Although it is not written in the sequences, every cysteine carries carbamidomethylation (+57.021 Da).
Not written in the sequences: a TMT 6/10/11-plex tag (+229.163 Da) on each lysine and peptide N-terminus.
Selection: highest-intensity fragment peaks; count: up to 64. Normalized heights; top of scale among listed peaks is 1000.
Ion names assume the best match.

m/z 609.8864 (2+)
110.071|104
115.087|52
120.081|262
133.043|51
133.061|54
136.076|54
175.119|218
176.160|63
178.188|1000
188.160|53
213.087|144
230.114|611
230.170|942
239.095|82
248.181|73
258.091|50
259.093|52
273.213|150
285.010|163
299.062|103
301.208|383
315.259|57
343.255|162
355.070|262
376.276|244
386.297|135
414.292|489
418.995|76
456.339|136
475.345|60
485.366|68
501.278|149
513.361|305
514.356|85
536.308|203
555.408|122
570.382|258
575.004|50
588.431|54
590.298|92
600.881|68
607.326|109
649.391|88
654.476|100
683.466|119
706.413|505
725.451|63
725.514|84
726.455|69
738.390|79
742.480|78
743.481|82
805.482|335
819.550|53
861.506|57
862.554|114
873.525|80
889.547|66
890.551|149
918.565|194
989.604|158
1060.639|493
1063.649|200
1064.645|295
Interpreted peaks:
376.28 → y1
536.31 → y2
649.39 → y3
706.41 → y4
805.48 → y5
918.57 → y6
301.21 → b1
414.29 → b2
513.36 → b3
570.38 → b4
683.47 → b5
273.21 → a1
386.30 → a2
485.37 → a3
600.88 → precursor-H2O++
133.04 → C(cam) immonium
230.17 → whole tag
Candidates, best first:
#1 ALVGLCK | 99%
Modifications: only the fixed ones
Chemical formula: C49[13C]8H101N11[15N]2O13S
Error: +0.9 ppm
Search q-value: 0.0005
Species: Homo sapiens
Stretches of unproven order: none

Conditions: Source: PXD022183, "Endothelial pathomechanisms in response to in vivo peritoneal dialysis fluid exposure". The sample is from Homo sapiens. Digested with trypsin. Mass spectrometer: Q Exactive. Fragmentation method: HCD.